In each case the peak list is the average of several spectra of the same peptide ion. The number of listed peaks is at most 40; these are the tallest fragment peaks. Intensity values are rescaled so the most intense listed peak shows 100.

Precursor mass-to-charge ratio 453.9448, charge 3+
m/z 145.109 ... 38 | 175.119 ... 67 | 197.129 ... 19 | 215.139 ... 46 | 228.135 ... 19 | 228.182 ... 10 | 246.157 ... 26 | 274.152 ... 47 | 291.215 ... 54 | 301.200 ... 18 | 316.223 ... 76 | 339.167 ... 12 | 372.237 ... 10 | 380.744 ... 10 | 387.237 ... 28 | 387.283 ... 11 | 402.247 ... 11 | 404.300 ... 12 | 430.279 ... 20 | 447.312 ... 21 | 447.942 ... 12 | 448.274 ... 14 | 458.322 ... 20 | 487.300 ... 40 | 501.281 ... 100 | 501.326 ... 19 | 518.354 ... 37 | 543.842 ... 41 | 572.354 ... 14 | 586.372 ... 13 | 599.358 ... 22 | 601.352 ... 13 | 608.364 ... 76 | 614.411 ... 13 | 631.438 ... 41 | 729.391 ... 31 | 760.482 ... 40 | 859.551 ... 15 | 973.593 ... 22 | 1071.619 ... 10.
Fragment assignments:
m/z 175.119: y1
m/z 447.312: y2
m/z 518.354: y3
m/z 631.438: y4
m/z 316.223: y4^2
m/z 760.482: y5
m/z 380.744: y5^2
m/z 859.551: y6
m/z 430.279: y6^2
m/z 973.593: y7
m/z 487.300: y7^2
m/z 543.842: y8^2
m/z 274.152: b1
m/z 387.237: b2
m/z 501.281: b3
m/z 729.391: b5
m/z 501.326: y3-NH3
m/z 614.411: y4-NH3
m/z 246.157: a1
m/z 447.942: p-H2O^3
m/z 448.274: p-NH3^3
m/z 228.135: internal IN
m/z 586.372: internal EIAK[iTRAQ4plex]
m/z 145.109: intact tag
Match: [iTRAQ4plex]-EINVEIAK[iTRAQ4plex]R
Est. probability: 99%
Mods: an iTRAQ 4-plex tag on the N-terminus and an iTRAQ 4-plex tag on K8
Calculated mass: 1358.8125 Da
Intensity explained: 69%
Residues the ladder does not order: none

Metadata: The analysed material came from Plasmodium falciparum. For these spectra the fragmentation method was HCD.